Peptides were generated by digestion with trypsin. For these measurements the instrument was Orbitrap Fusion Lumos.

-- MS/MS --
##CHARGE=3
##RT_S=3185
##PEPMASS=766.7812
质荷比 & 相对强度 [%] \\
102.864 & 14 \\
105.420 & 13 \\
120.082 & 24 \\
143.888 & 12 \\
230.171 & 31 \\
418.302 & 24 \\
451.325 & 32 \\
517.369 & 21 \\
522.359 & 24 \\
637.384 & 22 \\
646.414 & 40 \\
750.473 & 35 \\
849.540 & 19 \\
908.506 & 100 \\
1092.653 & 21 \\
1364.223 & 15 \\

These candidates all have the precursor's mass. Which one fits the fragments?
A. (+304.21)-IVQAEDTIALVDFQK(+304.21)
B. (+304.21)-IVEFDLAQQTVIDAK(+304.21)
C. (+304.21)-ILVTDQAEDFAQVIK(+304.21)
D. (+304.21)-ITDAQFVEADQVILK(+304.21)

B ((+304.21)-IVEFDLAQQTVIDAK(+304.21)).

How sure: 0.99
Peak assignments: [(120.082, "F immonium"), (418.302, "b1"), (451.325, "y1"), (517.369, "b2"), (522.359, "y2"), (637.384, "y3"), (646.414, "b3"), (750.473, "y4"), (849.540, "y5"), (908.506, "b5")]